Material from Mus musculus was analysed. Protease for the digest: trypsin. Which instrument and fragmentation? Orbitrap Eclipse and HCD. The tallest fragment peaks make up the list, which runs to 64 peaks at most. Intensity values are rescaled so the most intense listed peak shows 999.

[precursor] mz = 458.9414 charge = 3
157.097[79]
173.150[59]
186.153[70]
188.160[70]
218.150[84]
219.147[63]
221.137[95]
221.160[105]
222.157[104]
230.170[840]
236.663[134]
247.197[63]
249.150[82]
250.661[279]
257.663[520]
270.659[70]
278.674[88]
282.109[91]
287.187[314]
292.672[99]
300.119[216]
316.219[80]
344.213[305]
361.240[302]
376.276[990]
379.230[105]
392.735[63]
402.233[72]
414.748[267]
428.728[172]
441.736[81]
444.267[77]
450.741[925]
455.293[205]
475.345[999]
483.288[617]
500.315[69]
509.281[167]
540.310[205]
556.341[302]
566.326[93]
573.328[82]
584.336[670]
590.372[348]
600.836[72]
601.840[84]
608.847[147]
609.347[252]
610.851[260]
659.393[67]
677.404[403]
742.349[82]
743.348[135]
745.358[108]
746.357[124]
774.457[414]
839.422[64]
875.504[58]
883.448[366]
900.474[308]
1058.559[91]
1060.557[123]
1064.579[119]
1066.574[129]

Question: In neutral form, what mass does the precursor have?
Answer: The expression (m/z − 1.00728) × 3 evaluates to 1373.802 Da.

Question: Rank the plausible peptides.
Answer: [+229.1629]-NRTPSDVK[+229.1629]
Confidence: secure

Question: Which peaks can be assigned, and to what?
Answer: 475.345 (y2), 376.276 (y1), 450.741 (b6^2), 230.170 (whole tag), 584.336 (b3-NH3), 483.288 (b2-NH3), 774.457 (y5), 677.404 (y4), 883.448 (b6-NH3), 590.372 (y3), 900.474 (b6), 344.213 (b1), 250.661 (b2^2), 300.119 (PSD internal), 292.672 (b3-NH3^2), 282.109 (PSD-H2O internal), 441.736 (b6-H2O^2), 316.219 (a1), 500.315 (b2), 659.393 (y4-H2O), 875.504 (y6)

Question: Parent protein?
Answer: Acidic leucine-rich nuclear phosphoprotein 32 family member A (Anp32a, O35381), residues 13 to 20; the same sequence is also encoded elsewhere (other genes: 1).

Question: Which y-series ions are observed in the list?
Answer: y1, y2, y3, y4, y5 and y6.

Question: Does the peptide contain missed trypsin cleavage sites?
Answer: Yes, 1: after R2.

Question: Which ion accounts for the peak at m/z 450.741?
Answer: m/z 450.741 is b6^2: the first 6 residues (NRTPSD), charge 2+.